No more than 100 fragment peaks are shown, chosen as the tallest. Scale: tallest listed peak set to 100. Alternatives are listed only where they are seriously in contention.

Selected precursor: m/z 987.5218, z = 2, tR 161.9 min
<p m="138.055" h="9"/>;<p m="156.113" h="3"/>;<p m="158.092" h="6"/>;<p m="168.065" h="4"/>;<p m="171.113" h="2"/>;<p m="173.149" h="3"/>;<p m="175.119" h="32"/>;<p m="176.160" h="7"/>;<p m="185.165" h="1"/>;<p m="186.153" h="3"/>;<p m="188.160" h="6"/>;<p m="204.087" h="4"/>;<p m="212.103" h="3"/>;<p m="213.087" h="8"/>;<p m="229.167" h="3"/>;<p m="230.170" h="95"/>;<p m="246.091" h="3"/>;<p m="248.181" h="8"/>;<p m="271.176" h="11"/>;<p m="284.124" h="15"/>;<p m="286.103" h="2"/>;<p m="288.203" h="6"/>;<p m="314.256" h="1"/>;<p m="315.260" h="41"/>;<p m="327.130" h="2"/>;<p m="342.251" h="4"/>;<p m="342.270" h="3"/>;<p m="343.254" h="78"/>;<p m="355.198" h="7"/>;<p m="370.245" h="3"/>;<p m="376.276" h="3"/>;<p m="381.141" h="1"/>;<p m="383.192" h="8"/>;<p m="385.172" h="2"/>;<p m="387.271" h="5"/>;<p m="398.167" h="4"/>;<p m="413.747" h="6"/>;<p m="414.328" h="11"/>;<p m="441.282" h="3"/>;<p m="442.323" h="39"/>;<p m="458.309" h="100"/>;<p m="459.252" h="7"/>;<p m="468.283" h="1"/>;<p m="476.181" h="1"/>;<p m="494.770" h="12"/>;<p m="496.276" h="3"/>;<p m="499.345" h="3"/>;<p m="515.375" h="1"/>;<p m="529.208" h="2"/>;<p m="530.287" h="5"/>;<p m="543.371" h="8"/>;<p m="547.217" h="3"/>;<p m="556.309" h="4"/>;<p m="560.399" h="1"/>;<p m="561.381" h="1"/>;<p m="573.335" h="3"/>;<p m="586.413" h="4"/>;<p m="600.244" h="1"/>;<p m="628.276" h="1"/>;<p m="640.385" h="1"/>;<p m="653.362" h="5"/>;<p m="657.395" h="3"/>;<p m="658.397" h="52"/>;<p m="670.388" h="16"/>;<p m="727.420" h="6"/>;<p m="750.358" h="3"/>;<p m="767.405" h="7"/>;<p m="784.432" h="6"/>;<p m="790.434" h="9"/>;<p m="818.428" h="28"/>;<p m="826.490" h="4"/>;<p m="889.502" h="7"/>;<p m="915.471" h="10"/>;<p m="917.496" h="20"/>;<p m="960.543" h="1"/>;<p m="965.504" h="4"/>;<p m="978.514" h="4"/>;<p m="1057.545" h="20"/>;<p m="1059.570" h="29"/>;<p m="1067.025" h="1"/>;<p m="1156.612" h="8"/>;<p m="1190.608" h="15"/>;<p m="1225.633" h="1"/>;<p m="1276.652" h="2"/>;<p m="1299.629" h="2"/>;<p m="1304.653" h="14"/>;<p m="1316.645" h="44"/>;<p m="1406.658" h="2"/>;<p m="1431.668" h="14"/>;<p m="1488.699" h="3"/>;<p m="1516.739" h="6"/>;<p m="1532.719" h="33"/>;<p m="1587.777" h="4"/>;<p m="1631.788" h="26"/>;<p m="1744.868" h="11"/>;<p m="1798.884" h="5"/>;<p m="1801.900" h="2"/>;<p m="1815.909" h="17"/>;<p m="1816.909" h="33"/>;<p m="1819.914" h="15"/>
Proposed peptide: [TMT6plex]-LVTDC[Carbamidomethyl]VAAMNPDAVLR
Estimated probability: 99%
Modified residues: a TMT 6/10/11-plex tag on the N-terminus and carbamidomethylation on C5 | Formula: C81[13C]4H145N22[15N]O26S2 | Calculated monoisotopic mass: 1973.0277 Da | Intensity explained: 79% | Backbone bonds with an ion: 14 of 15 | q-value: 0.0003 | Source protein: 3'(2'),5'-bisphosphate nucleotidase 1 (BPNT1, O95861) | Protein's organism: Homo sapiens | Precursor neutral mass: 1973.029 Da | Order taken from the database: none
Assigned peaks: 175.119 (y1), 288.203 (y2), 387.271 (y3), 458.309 (y4), 573.335 (y5), 670.388 (y6), 784.432 (y7), 915.471 (y8), 1057.545 (y10), 1156.612 (y11), 1316.645 (y12), 1431.668 (y13), 1532.719 (y14), 1631.788 (y15), 343.254 (b1), 442.323 (b2), 543.371 (b3), 658.397 (b4), 818.428 (b5), 917.496 (b6), 1059.570 (b8), 1190.608 (b9), 1304.653 (b10), 1516.739 (b12), 1587.777 (b13), 158.092 (y1-NH3), 271.176 (y2-NH3), 370.245 (y3-NH3), 441.282 (y4-NH3), 556.309 (y5-NH3), 653.362 (y6-NH3), 767.405 (y7-NH3), 1299.629 (y12-NH3), 640.385 (b4-H2O), 315.260 (a1), 414.328 (a2), 515.375 (a3), 790.434 (a5), 889.502 (a6), 1276.652 (a10), 978.514 (parent-H2O(2+)), 171.113 (int. VA), 212.103 (int. NP), 213.087 (int. PD), 246.091 (int. MN), 284.124 (int. PDA), 327.130 (int. NPD), 383.192 (int. PDAV), 398.167 (int. NPDA), 476.181 (int. VTDC[Carbamidomethyl]), 496.276 (int. PDAVL), 230.170 (whole tag)

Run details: Biological source: Homo sapiens. Sample conditions: material: lung tissue; clinical group: never-smoker lung adenocarcinoma without EGFR or ALK alteration; extract: tryptic peptides, high-pH reversed-phase fraction, global proteome; fraction: 23. The proteins were cleaved with trypsin. Acquisition: HCD on Q Exactive.